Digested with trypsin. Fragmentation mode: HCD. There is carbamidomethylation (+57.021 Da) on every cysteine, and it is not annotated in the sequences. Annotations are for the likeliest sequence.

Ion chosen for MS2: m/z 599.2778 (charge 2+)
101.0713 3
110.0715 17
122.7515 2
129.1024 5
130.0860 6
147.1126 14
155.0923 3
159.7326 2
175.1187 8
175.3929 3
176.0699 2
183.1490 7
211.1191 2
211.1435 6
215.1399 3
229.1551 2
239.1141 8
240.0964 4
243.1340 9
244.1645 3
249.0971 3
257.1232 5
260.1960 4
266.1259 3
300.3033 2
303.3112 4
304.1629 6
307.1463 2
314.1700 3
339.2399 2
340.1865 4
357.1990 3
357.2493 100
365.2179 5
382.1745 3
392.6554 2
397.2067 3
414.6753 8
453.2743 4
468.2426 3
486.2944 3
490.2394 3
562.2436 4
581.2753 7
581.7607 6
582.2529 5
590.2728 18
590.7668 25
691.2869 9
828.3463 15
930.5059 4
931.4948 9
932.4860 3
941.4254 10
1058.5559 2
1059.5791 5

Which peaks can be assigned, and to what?
175.1187 [y1], 304.1629 [y2], 562.2436 [y4], 691.2869 [y5], 828.3463 [y6], 414.6753 [y6^2], 941.4254 [y7], 257.1232 [b2], 239.1141 [b2-H2O], 240.0964 [b2-NH3], 490.2394 [b4-NH3], 101.0713 [a1], 590.2728 [parent-H2O^2], 590.7668 [parent-NH3^2], 110.0715 [imm H]

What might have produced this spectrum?
QQIHEEEER (99%)

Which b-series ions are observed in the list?
b2.

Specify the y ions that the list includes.
y1, y2, y4, y5, y6 and y7.